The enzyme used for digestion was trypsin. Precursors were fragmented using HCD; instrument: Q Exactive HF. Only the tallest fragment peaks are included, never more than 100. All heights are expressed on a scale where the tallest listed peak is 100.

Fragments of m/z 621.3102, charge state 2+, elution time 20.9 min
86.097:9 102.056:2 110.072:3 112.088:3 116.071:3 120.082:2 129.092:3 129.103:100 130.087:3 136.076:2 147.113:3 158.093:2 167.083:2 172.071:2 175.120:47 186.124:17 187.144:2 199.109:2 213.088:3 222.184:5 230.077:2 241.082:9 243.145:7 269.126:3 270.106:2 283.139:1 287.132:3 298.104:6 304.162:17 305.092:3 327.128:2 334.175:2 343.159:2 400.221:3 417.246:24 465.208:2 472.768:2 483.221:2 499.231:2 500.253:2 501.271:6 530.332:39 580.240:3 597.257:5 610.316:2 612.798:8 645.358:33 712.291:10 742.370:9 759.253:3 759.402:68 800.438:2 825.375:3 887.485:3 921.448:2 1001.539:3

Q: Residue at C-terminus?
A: Arginine, R.

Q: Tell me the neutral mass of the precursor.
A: From (m/z − 1.00728) × 2 we get 1240.606 Da.

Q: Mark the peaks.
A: 759.402 -> y6; 175.120 -> y1; 530.332 -> y4; 645.358 -> y5; 417.246 -> y3; 304.162 -> y2; 186.124 -> int GK; 712.291 -> b7; 241.082 -> b2; 742.370 -> y6-NH3; 86.097 -> imm. L/I; 612.798 -> parent-NH3^2; 243.145 -> int KN; 298.104 -> b3; 501.271 -> y9^2; 112.088 -> imm. R-NH3; 580.240 -> b6-NH3; 825.375 -> b8; 1001.539 -> y9; 287.132 -> y2-NH3; 213.088 -> a2; 400.221 -> y3-NH3; 483.221 -> b5; 158.093 -> y1-NH3; 465.208 -> b5-H2O; 102.056 -> imm. E; 230.077 -> int ND; 270.106 -> a3; 472.768 -> y8^2

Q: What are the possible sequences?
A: [Gln->pyro-Glu]-QEGGKNDLLER, 0.99

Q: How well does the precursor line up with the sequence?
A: The calculated m/z equals 621.3097; accordingly, the error equals +0.9 ppm.

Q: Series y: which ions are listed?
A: y1, y2, y3, y4, y5, y6, y8 and y9.

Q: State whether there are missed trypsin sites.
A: Cleavage was missed after K5, for a total of 1.

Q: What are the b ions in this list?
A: b2, b3, b5, b7 and b8.